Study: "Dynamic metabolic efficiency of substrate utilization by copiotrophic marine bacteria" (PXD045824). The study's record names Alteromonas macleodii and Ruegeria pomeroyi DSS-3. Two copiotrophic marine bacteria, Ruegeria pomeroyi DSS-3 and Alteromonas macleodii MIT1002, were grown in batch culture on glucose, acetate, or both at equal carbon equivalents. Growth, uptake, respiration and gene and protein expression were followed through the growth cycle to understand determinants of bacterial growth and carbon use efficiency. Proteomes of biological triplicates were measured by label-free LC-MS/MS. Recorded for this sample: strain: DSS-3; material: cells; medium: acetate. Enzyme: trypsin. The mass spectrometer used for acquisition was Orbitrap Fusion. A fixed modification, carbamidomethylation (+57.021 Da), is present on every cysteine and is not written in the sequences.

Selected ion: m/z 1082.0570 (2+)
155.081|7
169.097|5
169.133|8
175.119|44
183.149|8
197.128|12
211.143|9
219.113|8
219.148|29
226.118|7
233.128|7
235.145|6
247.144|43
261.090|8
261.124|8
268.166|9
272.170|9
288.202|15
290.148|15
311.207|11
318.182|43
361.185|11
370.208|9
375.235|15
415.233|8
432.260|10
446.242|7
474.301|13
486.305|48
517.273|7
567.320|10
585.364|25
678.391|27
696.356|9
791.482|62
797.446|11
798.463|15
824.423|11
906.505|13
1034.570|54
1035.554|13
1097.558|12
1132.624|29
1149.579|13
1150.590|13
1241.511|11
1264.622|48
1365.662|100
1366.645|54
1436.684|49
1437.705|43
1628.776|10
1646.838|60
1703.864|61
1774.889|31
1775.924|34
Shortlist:
#1 VFAAAGPLATDDGADLGFVSLR (confidence 99%)
Modified residues: none; Formula: C97H151N25O31; Monoisotopic mass: 2162.1008 Da; Mass error: -0.6 ppm; Matched intensity: 66%
Fragment matches:
175.119 y1
288.202 y2
375.235 y3
474.301 y4
678.391 y6
791.482 y7
906.505 y8
1034.570 y10
1149.579 y11
1264.622 y12
1365.662 y13
1436.684 y14
1646.838 y16
1703.864 y17
1774.889 y18
247.144 b2
318.182 b3
517.273 b6
798.463 b9
219.148 a2
155.081 int GP
183.149 int PL-28
211.143 int PL
219.113 int FA
226.118 int AGP
268.166 int GPL
290.148 int FAA
361.185 int FAAA
1150.590 y11 M+1